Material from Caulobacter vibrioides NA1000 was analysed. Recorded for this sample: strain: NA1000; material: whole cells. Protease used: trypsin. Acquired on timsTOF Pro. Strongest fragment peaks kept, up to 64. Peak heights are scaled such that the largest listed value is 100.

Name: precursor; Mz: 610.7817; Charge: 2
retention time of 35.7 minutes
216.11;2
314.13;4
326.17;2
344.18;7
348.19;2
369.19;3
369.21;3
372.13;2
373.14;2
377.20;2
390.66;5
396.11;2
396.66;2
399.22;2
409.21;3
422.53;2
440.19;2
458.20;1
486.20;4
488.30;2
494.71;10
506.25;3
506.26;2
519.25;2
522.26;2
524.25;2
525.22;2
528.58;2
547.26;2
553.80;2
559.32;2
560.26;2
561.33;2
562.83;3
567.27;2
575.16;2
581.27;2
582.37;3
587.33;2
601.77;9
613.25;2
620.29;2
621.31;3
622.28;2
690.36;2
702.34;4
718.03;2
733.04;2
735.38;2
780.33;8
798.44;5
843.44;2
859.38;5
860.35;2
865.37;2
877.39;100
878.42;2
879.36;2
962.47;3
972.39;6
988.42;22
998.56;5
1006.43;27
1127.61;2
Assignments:
369.19 y3
506.26 y4
620.29 y5
780.33 y6
390.66 y6++
877.39 y7
1006.43 y8
560.26 y9++
344.18 b3
860.35 y7-NH3
988.42 y8-H2O
494.71 y8-H2O++
326.17 b3-H2O
972.39 b8-NH3
486.20 b8-H2O++
601.77 p-H2O++
372.13 int PC(cam)N
Possible peptides:
- TLEPC(cam)NHHGR - high
Modified residues: carbamidomethylation on C5
Calculated monoisotopic mass: 1219.5516 Da
Precursor mass error: -2.3 ppm
Bond coverage: 7 of 9
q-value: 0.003
Protein match: Riboflavin biosynthesis protein RibD (CCNA_00929, A0A0H3C5Y7)
Location: 84-93
Taxon: Caulobacter vibrioides
Peptide ends: one end was not made by the enzyme